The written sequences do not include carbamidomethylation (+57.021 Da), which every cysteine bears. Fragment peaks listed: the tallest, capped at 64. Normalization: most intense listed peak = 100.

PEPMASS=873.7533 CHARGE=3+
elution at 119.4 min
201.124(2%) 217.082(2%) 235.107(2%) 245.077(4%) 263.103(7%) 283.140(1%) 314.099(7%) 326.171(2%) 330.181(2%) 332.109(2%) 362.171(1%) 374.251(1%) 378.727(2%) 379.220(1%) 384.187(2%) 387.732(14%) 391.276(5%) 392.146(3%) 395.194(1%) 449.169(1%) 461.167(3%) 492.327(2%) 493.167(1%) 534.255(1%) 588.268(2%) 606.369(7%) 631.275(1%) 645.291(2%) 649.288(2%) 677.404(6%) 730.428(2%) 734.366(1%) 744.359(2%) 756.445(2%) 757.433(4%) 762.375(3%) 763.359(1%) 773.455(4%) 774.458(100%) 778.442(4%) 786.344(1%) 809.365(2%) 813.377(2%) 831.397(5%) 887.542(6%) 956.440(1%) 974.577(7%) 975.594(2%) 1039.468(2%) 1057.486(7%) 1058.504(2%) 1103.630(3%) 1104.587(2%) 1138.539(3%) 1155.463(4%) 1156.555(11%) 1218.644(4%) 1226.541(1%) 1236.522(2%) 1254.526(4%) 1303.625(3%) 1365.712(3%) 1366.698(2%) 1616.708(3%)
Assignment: VTFGEDLS[Phospho]PEVFDESLPANTPLR[Label:13C(6)] (secure)
Calculated monoisotopic mass: 2618.2249 Da; Error: +5.0 ppm; Bond coverage: 14 of 22; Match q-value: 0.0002; Order not fixed by the main ion series: V1-T2, F3-E5, S8-E10, D13-E14, P21-R23
Peak identities:
- 201.124: b2+
- 217.082: int(ES)
- 235.107: int(FD-CO)
- 245.077: int(ED)
- 263.103: int(FD)
- 283.140: int(PAN)
- 314.099: int(DES-H2O)
- 326.171: int(PEV)
- 330.181: b3-H2O+
- 332.109: int(DES)
- 362.171: int(VFD)
- 374.251: y3-NH3+
- 378.727: y7-H2O++
- 379.220: y7-NH3++
- 384.187: int(PANT)
- 387.732: y7++
- 391.276: y3+
- 392.146: int(FDE)
- 449.169: int(FGED)
- 492.327: y4+
- 493.167: int(DLS[Phospho]P)
- 534.255: b5+
- 588.268: int(PEVFD)
- 606.369: y5+
- 631.275: b6-H2O+
- 649.288: b6+
- 677.404: y6+
- 744.359: b7-H2O+
- 756.445: y7-H2O+
- 757.433: y7-NH3+
- 762.375: b7+
- 774.458: y7+
- 831.397: b8-H3PO4+
- 887.542: y8+
- 974.577: y9+
- 1057.486: b10-H3PO4+
- 1155.463: b10+
- 1156.555: b11-H3PO4+
- 1218.644: y11+
- 1226.541: a11+
- 1236.522: b11-H2O+
- 1254.526: b11+
- 1303.625: b12-H3PO4+
- 1365.712: y12+

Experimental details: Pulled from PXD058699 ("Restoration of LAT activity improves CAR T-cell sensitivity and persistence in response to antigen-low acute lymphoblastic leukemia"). The sample derives from Homo sapiens. The digest was prepared with trypsin. MS/MS on Q Exactive HF-X, fragmentation by HCD.